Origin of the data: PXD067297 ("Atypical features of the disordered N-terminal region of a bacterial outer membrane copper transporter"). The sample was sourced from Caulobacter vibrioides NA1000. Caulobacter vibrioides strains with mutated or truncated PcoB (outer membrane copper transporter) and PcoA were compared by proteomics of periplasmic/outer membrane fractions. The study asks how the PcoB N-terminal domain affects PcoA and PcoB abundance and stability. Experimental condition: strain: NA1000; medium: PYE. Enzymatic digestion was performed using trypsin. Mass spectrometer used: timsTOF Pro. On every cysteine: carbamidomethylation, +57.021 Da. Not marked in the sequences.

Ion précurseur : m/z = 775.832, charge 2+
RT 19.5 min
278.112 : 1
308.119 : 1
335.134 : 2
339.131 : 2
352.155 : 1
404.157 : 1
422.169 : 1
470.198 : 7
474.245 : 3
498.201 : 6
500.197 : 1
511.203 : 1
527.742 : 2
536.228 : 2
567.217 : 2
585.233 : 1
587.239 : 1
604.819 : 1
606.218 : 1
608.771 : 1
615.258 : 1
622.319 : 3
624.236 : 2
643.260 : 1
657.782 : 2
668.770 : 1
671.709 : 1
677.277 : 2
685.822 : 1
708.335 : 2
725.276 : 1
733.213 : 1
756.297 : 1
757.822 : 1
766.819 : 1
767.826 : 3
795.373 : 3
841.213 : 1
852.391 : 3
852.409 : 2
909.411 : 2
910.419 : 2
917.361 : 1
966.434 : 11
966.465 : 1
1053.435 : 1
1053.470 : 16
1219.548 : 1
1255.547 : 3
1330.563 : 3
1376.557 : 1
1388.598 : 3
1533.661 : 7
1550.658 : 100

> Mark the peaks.
m/z 1550.658: precursor
m/z 1053.470: y12
m/z 966.434: y11
m/z 498.201: b5
m/z 852.391: y9
m/z 795.373: y8
m/z 474.245: y5
m/z 1330.563: y15
m/z 1255.547: y14-H2O
m/z 567.217: b6-H2O
m/z 910.419: y10 isotope
m/z 909.411: y10
m/z 335.134: b4
m/z 624.236: b7-H2O
m/z 708.335: y7
m/z 585.233: b6
m/z 766.819: precursor-H2O++
m/z 278.112: b3
m/z 608.771: y13++
m/z 1376.557: b16
m/z 756.297: b9

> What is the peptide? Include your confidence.
1. YGGGYSGGGSSFGGGQR, probability 99%